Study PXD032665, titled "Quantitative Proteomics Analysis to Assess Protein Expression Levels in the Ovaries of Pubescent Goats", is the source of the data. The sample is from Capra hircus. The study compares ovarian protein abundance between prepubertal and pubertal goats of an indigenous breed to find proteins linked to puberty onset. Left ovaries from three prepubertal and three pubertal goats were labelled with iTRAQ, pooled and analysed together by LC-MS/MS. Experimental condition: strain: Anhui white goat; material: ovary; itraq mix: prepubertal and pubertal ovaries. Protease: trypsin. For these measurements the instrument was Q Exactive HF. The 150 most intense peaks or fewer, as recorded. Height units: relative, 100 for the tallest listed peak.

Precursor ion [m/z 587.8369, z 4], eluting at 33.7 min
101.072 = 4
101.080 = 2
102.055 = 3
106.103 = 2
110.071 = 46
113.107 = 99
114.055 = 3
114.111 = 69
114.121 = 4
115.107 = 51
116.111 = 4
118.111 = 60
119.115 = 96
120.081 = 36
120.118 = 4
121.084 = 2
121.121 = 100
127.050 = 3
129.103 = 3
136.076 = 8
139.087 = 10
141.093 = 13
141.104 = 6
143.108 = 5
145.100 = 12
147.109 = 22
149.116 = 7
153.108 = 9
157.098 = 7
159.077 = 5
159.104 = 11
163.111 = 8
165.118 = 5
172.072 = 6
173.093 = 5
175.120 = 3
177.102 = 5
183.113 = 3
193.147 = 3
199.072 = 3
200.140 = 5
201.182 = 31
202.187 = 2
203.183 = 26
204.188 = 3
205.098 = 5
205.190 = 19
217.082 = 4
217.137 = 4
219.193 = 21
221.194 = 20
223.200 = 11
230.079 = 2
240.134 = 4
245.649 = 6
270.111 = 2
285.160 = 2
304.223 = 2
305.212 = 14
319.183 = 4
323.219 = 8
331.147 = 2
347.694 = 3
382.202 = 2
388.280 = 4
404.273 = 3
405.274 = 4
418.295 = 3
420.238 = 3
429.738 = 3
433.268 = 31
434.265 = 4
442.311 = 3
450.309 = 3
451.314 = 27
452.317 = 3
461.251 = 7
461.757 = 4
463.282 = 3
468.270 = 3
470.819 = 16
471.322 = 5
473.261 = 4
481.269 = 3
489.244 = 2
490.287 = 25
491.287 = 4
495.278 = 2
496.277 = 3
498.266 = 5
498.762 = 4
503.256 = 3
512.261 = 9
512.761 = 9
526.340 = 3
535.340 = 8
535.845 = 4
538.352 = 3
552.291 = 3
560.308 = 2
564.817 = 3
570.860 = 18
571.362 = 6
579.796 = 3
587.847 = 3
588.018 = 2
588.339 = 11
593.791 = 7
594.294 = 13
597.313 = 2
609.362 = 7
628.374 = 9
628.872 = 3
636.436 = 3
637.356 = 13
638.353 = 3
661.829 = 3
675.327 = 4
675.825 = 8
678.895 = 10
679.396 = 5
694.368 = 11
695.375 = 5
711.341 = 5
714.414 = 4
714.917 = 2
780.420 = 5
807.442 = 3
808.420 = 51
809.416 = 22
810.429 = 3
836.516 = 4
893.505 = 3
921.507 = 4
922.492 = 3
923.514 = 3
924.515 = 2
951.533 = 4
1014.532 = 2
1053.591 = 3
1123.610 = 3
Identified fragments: E immonium = 102.055, tag reporter = 113.107, tag reporter = 114.111, tag reporter = 114.121, tag reporter = 115.107, tag reporter = 116.111, tag reporter = 118.111, tag reporter = 119.115, tag reporter = 120.118, tag reporter = 121.121, tag ion = 305.212, a1+ = 405.274, b1+ = 433.268, y2++ = 442.311, y1+ = 451.314, y1+ isotope = 452.317, y3++ = 470.819, y3++ isotope = 471.322, b2-NH3+ = 473.261, b2+ = 490.287, b2+ isotope = 491.287, y4-H2O++ = 526.340, y4++ = 535.340, y4++ isotope = 535.845, y5++ = 570.860, y5++ isotope = 571.362, a3+ = 609.362, y6++ = 628.374, y6++ isotope = 628.872, b3+ = 637.356, b3+ isotope = 638.353, y7++ = 678.895, y7++ isotope = 679.396, y8++ = 714.414, y8++ isotope = 714.917, a5+ = 780.420, b5+ = 808.420, b5+ isotope = 809.416, a6+ = 893.505, b6+ = 921.507
Potential peptides:
1. (itraq8)-QGFGNIATN(deam)AEGK(itraq8)K(itraq8), 0.99
Modifications: an iTRAQ 8-plex tag on the N-terminus, deamidation on N9, an iTRAQ 8-plex tag on K13 and an iTRAQ 8-plex tag on K14
Precursor mass error: -3.4 ppm
Cleavages seen: 12 of 13
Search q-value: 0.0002
Protein's organism: Capra hircus
Observed mass: 2347.318 Da